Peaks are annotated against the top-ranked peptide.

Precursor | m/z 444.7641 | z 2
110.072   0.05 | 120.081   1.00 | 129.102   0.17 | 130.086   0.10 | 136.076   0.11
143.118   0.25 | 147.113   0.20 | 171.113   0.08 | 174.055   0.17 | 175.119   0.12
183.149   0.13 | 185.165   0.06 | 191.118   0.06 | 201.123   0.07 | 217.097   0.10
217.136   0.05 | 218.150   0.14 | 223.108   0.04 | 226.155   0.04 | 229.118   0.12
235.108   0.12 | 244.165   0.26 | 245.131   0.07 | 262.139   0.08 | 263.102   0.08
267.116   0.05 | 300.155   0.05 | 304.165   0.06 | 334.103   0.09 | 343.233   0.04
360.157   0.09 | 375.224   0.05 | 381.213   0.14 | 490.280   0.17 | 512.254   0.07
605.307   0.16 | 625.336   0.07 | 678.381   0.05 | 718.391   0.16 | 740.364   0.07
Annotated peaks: y1 +K = 147.113 | y2 +D = 262.139 | y3 +I = 375.224 | y6 +GFV = 678.381 | y1-H2O = 129.102 | y1-NH3 = 130.086 | a2 = 183.149 | internal GFV = 304.165 | Imm-F = 120.081
Call: PLGFVIDK (0.80)

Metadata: The study's record names Spodoptera frugiperda and Trichoplusia ni. The sample: strain: Sf21; material: cells; extract: tryptic peptides, high pH reversed-phase prefractionated; method: MaxQuant Andromeda peak list, HCD FTMS. The protease used was trypsin. Multiply charged fragments may be listed at their singly charged m/z, since the data were charge-deconvoluted.